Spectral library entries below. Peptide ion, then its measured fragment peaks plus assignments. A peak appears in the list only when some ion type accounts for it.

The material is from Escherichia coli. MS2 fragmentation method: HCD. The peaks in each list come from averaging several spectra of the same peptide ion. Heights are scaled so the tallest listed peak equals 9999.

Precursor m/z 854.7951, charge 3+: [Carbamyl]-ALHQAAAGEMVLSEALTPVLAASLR
[102.055,467] <immonium E>
[104.053,1691] <immonium M>
[110.072,414] <immonium H>
[157.134,807] <AL-CO internal>
[169.133,569] <PV-CO internal>
[175.119,743] <y1+>
[183.113,287] <LS-H2O internal>
[185.128,931] <AL internal>
[187.071,378] <GE internal>
[197.128,546] <PV internal>
[199.071,297] <SE-H2O internal>
[201.124,459] <LS internal>
[215.139,449] <LT internal>
[217.082,776] <SE internal>
[268.166,396] <ALT-H2O internal>
[286.176,577] <ALT internal>
[288.119,904] <SEA internal>
[310.212,305] <PVL internal>
[365.193,565] <b3+>
[375.235,413] <y3+>
[381.249,261] <PVLA internal>
[401.204,348] <LSEA internal>
[413.761,476] <y8++>
[446.272,522] <y4+>
[446.717,1649] <b9++>
[464.285,307] <y9++>
[493.251,842] <b4+>
[512.237,2441] <b10++>
[517.310,748] <y5+>
[561.771,4633] <b11++>
[564.289,1164] <b5+>
[618.313,1416] <b12++>
[630.393,927] <y6+>
[635.325,1512] <b6+>
[652.825,643] <b13-H2O++>
[661.830,560] <b13++>
[706.363,1725] <b7+>
[717.345,367] <b14-H2O++>
[729.462,419] <y7+>
[763.385,615] <b8+>
[809.491,288] <y8-NH3+>
[826.514,9999] <y8+>
[892.427,5048] <b9+>
[927.561,5473] <y9+>
[1022.630,353] <y10-H2O+>
[1023.466,4863] <b10+>
[1040.646,3540] <y10+>
[1093.674,287] <y11-H2O+>
[1111.682,2187] <y11+>
[1122.535,3149] <b11+>
[1235.623,851] <b12+>
[1240.728,780] <y12+>
[1309.743,395] <y13-H2O+>
[1327.756,1465] <y13+>
[1440.847,473] <y14+>
Estimated probability: 99%

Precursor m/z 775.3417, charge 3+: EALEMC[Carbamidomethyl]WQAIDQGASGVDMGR
[101.071,2295] <immonium Q>
[102.055,1607] <a1+>
[133.043,3486] <immonium C(cam)>
[159.092,3365] <immonium W>
[173.092,1775] <a2+>
[175.119,5460] <y1+>
[201.087,3347] <b2+>
[232.140,1726] <y2+>
[243.134,2649] <LE internal>
[244.094,3233] <DQ internal>
[292.078,1427] <MC[Carbamidomethyl] internal>
[296.160,2334] <b3-H2O+>
[301.114,2003] <DQG internal>
[363.181,6882] <y3+>
[475.174,1777] <C[Carbamidomethyl]WQ internal>
[478.209,3600] <y4+>
[480.223,1779] <y10-H2O++>
[577.277,1538] <y5+>
[634.296,6639] <y6+>
[721.329,9999] <y7+>
[734.285,1373] <b6+>
[792.365,3651] <y8+>
[849.388,8992] <y9+>
[977.445,2856] <y10+>
[1092.472,5556] <y11+>
[1119.455,1417] <b9+>
[1205.565,1424] <y12+>
Estimated probability: 99%

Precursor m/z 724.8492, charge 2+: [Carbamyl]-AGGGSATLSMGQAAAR
[101.071,422] <immonium Q>
[115.050,574] <b1+>
[172.072,2456] <b2+>
[175.119,1590] <y1+>
[198.087,727] <GSA-H2O internal>
[216.098,1181] <GSA internal>
[229.093,1899] <b3+>
[246.156,1052] <y2+>
[259.104,1337] <GGGS internal>
[286.114,2551] <b4+>
[317.193,828] <y3+>
[345.152,474] <a5+>
[355.136,2378] <b5-H2O+>
[373.147,1244] <b5+>
[388.230,1114] <y4+>
[426.172,1636] <b6-H2O+>
[444.184,404] <b6+>
[516.288,555] <y5+>
[527.221,2035] <b7-H2O+>
[545.231,525] <b7+>
[573.311,3833] <y6+>
[640.302,479] <b8-H2O+>
[704.350,3054] <y7+>
[791.382,9999] <y8+>
[904.466,5029] <y9+>
[1005.513,6430] <y10+>
[1058.541,431] <y11-H2O+>
[1076.550,2697] <y11+>
[1163.581,876] <y12+>
[1220.603,476] <y13+>
Estimated probability: 99%

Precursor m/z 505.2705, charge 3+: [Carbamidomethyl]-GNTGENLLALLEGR
[157.135,1388] <LA-CO internal>
[158.093,710] <y1-NH3+>
[175.120,1499] <y1+>
[185.130,1110] <LA internal>
[199.182,694] <LL-CO internal>
[227.177,478] <LL internal>
[229.095,1206] <b2+>
[232.142,3935] <y2+>
[301.115,417] <GEN internal>
[330.143,706] <b3+>
[344.159,327] <y3-NH3+>
[361.185,3413] <y3+>
[402.164,579] <NTGE internal>
[457.243,386] <y4-NH3+>
[474.270,5712] <y4+>
[498.196,520] <b5-H2O+>
[499.185,497] <b5-NH3+>
[516.206,564] <b5+>
[587.355,4646] <y5+>
[612.241,897] <b6-H2O+>
[613.227,1681] <b6-NH3+>
[630.252,1824] <b6+>
[658.393,9999] <y6+>
[725.327,889] <b7-H2O+>
[726.312,1782] <b7-NH3+>
[743.336,2905] <b7+>
[771.477,1963] <y7+>
[839.398,310] <b8-NH3+>
[910.436,291] <b9-NH3+>
Estimated probability: 99%

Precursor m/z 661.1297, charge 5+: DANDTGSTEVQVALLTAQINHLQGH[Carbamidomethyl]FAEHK
[101.071,2247] <immonium Q>
[102.055,1435] <immonium E>
[110.072,2466] <immonium H>
[120.081,1564] <immonium F>
[129.103,1313] <y1-H2O+>
[143.118,1243] <VA-CO internal>
[147.113,1703] <y1+>
[157.133,3325] <AL-CO internal>
[159.076,4172] <a2+>
[171.113,2214] <VA internal>
[185.128,3266] <AL internal>
[187.072,2597] <b2+>
[187.144,1059] <LT-CO internal>
[199.180,2771] <LL-CO internal>
[215.139,1202] <LT internal>
[227.175,1311] <LL internal>
[230.077,984] <ND internal>
[284.170,1117] <y2+>
[284.197,1549] <VAL internal>
[416.140,959] <b4+>
[517.188,1455] <b5+>
[562.953,1182] <y14+++>
[596.635,2553] <y15+++>
[631.316,1093] <y5+>
[634.331,2876] <y16+++>
[672.027,1599] <y17+++>
[687.835,2378] <y11++>
[695.701,1124] <y18+++>
[696.042,1661] <y18+++ isotope>
[744.381,2490] <y12++>
[799.403,1046] <y13-H2O++>
[799.898,2109] <y13-NH3++>
[808.406,2080] <y13++>
[843.928,4838] <y14++>
[873.313,1699] <b9-H2O+>
[882.424,1310] <y7+>
[885.450,1448] <y15-H2O++>
[885.944,2142] <y15-NH3++>
[891.334,1935] <b9+>
[894.451,9999] <y15++>
[941.989,959] <y16-H2O++>
[942.487,1582] <y16-NH3++>
[950.992,5712] <y16++>
[1007.537,2109] <y17++>
[1043.055,1964] <y18++>
[1123.563,901] <y9+>
Estimated probability: 90%
Competing matches: DANDTGSTEVQVALLTAQINHLQGHFAEH[Carbamidomethyl]K 10%

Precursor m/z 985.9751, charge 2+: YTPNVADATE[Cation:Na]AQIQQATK
[101.071,1549] <immonium Q>
[129.102,2158] <y1-H2O+>
[130.087,1319] <y1-NH3+>
[136.076,4165] <immonium Y>
[143.118,488] <VA-CO internal>
[147.113,2741] <y1+>
[171.114,642] <VA internal>
[184.108,1567] <PN-CO internal>
[186.124,861] <NV-CO internal>
[199.108,663] <TP internal>
[212.103,9999] <PN internal>
[214.120,759] <NV internal>
[230.151,749] <y2-H2O+>
[237.124,2815] <a2+>
[248.161,2394] <y2+>
[265.120,1299] <b2+>
[311.171,4189] <PNV internal>
[319.198,1334] <y3+>
[382.209,999] <PNVA internal>
[447.260,570] <y4+>
[497.238,799] <PNVAD internal>
[853.925,958] <y16++>
[1038.528,803] <y9+>
[1139.570,1254] <y10+>
[1210.601,2739] <y11+>
[1308.615,776] <y12-NH3+>
[1325.635,2600] <y12+>
[1495.737,1332] <y14+>
[1609.792,955] <y15+>
[1706.844,1595] <y16+>
[1707.827,1438] <y16+ isotope>
Estimated probability: 99%